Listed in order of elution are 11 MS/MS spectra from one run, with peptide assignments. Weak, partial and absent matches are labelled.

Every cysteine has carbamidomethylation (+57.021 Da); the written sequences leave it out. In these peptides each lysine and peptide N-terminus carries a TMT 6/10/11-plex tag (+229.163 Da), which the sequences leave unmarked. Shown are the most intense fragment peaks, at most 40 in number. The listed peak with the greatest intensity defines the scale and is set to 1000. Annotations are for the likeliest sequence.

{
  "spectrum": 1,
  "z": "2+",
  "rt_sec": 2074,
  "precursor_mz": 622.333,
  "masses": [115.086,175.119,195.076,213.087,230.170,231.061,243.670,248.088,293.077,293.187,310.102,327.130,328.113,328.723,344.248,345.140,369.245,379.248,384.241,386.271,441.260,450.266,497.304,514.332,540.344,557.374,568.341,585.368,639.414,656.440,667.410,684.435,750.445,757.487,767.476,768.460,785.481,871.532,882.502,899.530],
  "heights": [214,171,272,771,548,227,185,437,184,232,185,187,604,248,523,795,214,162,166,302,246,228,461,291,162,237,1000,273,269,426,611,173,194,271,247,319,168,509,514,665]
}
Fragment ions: no ion series assigned
Proposed sequence: not identified

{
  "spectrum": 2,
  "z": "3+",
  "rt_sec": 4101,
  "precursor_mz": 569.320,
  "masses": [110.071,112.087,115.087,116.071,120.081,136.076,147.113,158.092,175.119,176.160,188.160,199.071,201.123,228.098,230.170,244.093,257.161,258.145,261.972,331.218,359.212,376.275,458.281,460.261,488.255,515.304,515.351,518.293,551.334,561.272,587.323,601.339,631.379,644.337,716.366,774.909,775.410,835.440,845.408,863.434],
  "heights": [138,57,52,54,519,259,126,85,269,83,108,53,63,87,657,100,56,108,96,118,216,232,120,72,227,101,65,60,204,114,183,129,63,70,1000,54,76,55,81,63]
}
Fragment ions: {"y1 +K": 376.275, "b1 +E": 359.212, "b3 +LD": 587.323, "b4 +E": 716.366, "b5 +E": 845.408, "y2-17": 515.351, "a1": 331.218, "R-17 immonium": 112.087, "whole tag": 230.170}
Proposed sequence: ELDEEESIRK
Confidence: 0.45
Other possibilities: DLEEEIQMLK (prob. 0.15)
More than one sequence is compatible with the scan.

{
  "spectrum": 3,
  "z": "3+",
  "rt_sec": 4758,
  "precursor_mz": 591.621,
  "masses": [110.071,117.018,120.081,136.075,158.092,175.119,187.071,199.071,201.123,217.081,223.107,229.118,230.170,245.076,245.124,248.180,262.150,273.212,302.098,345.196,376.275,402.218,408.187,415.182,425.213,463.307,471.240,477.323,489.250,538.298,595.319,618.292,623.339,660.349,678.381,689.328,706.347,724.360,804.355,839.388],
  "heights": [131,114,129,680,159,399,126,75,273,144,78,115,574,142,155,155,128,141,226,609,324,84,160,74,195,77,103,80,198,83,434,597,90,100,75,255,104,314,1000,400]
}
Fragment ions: no ion series assigned
Proposed sequence: not identified

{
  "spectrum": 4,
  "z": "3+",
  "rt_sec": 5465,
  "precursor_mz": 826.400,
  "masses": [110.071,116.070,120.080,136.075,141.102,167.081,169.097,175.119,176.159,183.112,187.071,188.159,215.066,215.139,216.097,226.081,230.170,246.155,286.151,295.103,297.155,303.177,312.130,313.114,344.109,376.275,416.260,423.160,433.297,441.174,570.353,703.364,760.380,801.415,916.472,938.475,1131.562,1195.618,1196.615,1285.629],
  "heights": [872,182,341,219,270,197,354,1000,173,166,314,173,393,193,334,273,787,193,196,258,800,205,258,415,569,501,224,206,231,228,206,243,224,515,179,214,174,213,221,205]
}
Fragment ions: no ion series assigned
Proposed sequence: unknown

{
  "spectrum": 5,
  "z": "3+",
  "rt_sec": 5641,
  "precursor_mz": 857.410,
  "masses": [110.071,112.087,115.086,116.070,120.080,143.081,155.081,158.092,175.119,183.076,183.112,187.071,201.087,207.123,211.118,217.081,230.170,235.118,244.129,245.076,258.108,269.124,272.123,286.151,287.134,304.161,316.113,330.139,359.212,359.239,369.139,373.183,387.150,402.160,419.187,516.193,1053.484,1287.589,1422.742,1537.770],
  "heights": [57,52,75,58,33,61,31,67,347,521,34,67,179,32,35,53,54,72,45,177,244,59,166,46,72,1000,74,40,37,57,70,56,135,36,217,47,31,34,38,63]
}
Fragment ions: no ion series assigned
Proposed sequence: not identified

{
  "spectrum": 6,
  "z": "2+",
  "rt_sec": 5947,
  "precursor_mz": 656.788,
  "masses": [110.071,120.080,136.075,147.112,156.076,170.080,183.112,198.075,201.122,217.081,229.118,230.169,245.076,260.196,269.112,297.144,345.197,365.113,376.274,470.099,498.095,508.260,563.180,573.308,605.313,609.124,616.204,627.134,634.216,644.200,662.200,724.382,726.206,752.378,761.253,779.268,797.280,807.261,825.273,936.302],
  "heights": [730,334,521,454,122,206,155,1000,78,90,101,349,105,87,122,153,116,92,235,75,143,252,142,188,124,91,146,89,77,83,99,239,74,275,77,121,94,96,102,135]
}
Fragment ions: no ion series assigned
Proposed sequence: no confident match

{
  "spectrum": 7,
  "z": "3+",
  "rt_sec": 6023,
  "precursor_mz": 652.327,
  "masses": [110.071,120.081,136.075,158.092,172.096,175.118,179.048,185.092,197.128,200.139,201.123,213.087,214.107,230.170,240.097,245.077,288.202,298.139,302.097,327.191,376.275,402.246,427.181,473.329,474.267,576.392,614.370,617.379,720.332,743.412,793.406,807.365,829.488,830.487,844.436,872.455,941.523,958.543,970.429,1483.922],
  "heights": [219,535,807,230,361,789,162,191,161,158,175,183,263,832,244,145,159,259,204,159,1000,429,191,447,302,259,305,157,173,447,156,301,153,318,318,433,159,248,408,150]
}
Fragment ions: no ion series assigned
Proposed sequence: unassigned

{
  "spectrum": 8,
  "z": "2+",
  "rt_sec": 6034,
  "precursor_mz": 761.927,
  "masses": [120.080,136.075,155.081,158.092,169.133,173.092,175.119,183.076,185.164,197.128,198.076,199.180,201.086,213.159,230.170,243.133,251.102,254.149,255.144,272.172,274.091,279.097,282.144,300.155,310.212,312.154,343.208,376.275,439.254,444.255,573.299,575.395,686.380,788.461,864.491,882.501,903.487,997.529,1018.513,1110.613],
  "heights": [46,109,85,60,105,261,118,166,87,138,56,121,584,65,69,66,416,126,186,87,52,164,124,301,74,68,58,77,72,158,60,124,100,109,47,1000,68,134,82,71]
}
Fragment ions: no ion series assigned
Proposed sequence: not identified

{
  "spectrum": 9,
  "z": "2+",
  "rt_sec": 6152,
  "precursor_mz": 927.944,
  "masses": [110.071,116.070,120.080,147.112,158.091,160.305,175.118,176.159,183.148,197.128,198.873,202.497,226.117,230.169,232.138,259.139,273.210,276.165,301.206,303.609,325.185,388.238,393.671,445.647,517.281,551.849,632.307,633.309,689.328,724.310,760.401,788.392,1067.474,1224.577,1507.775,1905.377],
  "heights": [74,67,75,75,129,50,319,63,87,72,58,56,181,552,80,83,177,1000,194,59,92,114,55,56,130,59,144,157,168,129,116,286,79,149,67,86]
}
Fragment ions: no ion series assigned
Proposed sequence: not identified

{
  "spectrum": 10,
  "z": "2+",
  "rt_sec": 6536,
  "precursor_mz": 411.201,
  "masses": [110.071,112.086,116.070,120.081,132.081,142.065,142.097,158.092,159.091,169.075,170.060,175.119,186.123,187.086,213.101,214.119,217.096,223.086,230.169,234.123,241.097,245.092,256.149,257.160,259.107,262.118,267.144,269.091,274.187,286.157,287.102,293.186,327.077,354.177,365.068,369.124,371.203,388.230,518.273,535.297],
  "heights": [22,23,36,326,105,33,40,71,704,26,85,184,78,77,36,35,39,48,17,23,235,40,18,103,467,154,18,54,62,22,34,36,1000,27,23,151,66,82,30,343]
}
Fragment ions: no ion series assigned
Proposed sequence: no peptide assigned

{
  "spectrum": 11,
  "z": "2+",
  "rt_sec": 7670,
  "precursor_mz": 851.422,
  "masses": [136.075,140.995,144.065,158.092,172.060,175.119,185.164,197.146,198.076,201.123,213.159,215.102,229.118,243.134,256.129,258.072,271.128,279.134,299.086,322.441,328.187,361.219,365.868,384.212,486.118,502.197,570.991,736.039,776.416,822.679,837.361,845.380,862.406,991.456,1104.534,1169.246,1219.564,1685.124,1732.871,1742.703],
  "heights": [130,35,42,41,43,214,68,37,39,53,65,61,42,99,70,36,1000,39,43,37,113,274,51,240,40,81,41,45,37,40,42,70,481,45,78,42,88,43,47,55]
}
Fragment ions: no ion series assigned
Proposed sequence: unknown

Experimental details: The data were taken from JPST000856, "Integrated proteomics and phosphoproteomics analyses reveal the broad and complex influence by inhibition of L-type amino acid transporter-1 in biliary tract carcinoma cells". Sample from Homo sapiens. Sample details: strain: KKU-100; material: biliary tract cancer cells; extract: whole proteome. Proteolysis: trypsin. Spectrometer: Q Exactive.